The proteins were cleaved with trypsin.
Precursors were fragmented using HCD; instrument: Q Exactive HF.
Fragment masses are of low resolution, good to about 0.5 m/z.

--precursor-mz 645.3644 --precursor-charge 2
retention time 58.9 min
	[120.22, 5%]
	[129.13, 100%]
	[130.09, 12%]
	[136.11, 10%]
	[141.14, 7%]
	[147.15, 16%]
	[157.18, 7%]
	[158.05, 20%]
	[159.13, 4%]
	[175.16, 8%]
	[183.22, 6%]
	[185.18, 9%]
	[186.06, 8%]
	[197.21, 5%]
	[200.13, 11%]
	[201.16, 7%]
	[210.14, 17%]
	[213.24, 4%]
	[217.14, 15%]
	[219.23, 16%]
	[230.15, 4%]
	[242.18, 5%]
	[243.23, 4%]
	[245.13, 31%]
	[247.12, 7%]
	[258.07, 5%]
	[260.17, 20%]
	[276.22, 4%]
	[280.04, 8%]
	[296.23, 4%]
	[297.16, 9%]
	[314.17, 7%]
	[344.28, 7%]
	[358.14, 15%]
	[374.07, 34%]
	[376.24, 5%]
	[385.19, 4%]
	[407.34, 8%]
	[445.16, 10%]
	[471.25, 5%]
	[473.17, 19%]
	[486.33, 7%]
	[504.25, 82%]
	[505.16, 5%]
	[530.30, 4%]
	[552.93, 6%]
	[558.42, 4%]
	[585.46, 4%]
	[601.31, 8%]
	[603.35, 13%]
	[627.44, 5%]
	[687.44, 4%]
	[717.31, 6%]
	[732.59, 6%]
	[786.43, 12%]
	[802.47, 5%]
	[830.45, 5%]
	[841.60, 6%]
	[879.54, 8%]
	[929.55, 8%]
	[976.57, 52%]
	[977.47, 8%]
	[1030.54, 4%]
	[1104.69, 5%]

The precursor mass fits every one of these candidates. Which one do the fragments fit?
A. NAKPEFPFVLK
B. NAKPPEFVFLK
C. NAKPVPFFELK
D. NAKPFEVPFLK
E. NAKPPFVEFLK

Select D (NAKPFEVPFLK).

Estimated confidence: almost certain
Fragment annotation:
- 120.22: immonium F
- 129.13: y1-H2O
- 147.15: y1
- 158.05: a2
- 186.06: b2
- 242.18: y2-H2O
- 260.17: y2
- 296.23: b3-H2O
- 297.16: b3-NH3
- 314.17: b3
- 407.34: y3
- 486.33: y4-H2O
- 504.25: y4
- 505.16: y4+i
- 530.30: a5
- 552.93: y9^2
- 558.42: b5
- 585.46: y5-H2O
- 603.35: y5
- 687.44: b6
- 732.59: y6
- 786.43: b7
- 879.54: y7
- 976.57: y8
- 977.47: y8+i
- 1030.54: b9
- 1104.69: y9